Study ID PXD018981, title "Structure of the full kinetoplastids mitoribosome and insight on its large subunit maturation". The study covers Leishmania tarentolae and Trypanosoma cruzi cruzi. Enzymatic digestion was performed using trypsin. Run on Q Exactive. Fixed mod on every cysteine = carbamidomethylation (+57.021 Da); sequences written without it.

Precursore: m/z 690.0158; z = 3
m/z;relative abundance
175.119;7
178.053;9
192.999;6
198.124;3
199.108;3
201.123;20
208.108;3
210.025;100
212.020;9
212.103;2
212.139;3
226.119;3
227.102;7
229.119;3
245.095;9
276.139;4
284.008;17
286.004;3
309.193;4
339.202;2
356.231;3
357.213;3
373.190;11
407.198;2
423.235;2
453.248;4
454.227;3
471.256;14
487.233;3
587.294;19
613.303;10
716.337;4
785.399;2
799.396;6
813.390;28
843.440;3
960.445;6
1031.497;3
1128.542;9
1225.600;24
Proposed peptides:
1) DLKNPM(ox)KPPAFPEPWER, probability 0.99
Chemical formula: C95H142N24O26S; Calculated monoisotopic mass: 2067.0248 Da; Explained intensity: 55%; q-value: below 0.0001; Protein: Uncharacterized protein (LtaPh_2409100, A0A640KI98); Residues: 741-757; Observed mass: 2067.026 Da
Fragment ions: y1 at 175.12, y4 at 587.29, y5 at 716.34, y6 at 813.39, y6++ at 407.20, y8 at 1031.50, y9 at 1128.54, y10 at 1225.60, y10++ at 613.30, y13++ at 799.40, b2 at 229.12, b3 at 357.21, b4 at 471.26, b7 at 843.44, b3-H2O at 339.20, b4-H2O at 453.25, b4-NH3 at 454.23, a2 at 201.12, int PE-CO at 199.11, int NP at 212.10, int PE at 227.10, int PM(ox) at 245.10, int M(ox)K at 276.14, int LKN at 356.23, int PM(ox)K at 373.19, int KNPM(ox) at 487.23